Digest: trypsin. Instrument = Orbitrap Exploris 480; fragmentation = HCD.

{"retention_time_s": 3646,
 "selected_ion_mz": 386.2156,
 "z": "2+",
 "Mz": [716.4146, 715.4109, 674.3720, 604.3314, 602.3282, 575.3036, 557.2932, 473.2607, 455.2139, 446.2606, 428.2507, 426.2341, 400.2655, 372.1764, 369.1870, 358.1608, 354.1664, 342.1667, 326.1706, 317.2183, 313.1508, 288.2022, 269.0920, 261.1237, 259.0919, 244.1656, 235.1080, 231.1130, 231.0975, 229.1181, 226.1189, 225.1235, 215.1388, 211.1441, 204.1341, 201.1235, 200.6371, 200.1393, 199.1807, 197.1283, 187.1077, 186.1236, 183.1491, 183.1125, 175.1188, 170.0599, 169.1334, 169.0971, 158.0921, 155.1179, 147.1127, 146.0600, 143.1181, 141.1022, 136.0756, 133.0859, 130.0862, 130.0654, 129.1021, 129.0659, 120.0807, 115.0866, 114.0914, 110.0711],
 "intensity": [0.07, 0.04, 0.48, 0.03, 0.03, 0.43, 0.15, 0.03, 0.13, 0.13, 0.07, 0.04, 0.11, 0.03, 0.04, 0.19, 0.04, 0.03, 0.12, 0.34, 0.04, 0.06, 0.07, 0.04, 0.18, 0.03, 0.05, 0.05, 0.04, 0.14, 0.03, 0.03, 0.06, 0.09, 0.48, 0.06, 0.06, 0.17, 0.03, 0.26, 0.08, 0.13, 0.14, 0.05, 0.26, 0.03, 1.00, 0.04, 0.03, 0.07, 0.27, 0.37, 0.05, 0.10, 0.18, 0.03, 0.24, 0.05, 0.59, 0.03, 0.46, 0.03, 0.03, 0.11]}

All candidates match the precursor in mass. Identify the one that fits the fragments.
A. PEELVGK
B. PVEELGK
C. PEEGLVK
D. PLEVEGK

It's B: PVEELGK.

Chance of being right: 99%
Assigned peaks: 147.1127 -> y1+, 204.1341 -> y2+, 317.2183 -> y3+, 446.2606 -> y4+, 575.3036 -> y5+, 674.3720 -> y6+, 197.1283 -> b2+, 326.1706 -> b3+, 455.2139 -> b4+, 129.1021 -> y1-H2O+, 130.0862 -> y1-NH3+, 186.1236 -> y2-H2O+, 187.1077 -> y2-NH3+, 428.2507 -> y4-H2O+, 557.2932 -> y5-H2O+, 169.1334 -> a2+, 201.1235 -> internal VE-CO, 229.1181 -> internal VE, 231.0975 -> internal EE-CO, 259.0919 -> internal EE, 354.1664 -> internal EEL-H2O, 358.1608 -> internal VEE, 372.1764 -> internal EEL